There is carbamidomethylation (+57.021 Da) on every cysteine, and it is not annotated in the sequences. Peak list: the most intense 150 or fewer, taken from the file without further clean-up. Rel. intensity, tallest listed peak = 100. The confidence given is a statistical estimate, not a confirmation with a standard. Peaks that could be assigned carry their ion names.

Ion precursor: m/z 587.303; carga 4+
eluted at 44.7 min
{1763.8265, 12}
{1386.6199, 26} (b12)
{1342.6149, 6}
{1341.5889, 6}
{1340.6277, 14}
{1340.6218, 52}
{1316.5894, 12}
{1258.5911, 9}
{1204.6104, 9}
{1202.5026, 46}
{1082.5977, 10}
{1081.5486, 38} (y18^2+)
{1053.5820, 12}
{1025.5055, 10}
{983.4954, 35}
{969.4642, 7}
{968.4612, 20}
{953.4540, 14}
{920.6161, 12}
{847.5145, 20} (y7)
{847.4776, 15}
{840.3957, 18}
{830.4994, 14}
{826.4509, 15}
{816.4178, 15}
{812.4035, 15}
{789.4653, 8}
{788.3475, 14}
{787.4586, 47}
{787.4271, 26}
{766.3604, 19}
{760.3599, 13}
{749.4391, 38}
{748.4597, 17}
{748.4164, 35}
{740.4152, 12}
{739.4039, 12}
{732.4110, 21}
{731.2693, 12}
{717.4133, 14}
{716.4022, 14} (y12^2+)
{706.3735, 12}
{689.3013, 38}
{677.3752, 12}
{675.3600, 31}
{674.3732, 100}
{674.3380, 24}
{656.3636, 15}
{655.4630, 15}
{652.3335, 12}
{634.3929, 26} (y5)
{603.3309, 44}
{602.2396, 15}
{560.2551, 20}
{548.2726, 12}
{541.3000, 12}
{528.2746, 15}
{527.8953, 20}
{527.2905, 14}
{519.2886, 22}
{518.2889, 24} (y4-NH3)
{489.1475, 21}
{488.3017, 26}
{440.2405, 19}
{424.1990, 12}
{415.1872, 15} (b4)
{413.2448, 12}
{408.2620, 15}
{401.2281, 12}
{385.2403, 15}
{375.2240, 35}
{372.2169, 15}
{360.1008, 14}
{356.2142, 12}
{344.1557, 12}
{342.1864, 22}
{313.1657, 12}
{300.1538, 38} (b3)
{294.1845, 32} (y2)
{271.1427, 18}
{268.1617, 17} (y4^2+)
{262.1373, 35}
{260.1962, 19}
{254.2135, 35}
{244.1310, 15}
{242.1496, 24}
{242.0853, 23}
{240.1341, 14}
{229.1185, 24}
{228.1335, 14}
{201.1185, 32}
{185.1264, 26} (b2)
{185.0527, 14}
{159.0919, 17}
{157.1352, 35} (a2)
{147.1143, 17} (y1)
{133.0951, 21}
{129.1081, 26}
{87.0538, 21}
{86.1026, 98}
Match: ALN(deam)DEELEKVEDLVNVQIFK
Estimated probability: 0.90
Close rivals: ALNDEELEKVEDLVNVQIFK isolated at M+1 (confidence 0.05)
Either deamidation, or the instrument picked a heavier isotope.
Modified residues: deamidation on N3 | Monoisotopic mass: 2345.2002 Da | Explained intensity: 15% | Bond coverage: 10 of 19 | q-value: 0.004 | Residues whose order the peaks leave open: A1-L2, E5-E8, K9-D12, V14-N15, Q17-I18

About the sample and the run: Recorded for this sample: organism: Helicobacter pylori. The protease used was trypsin.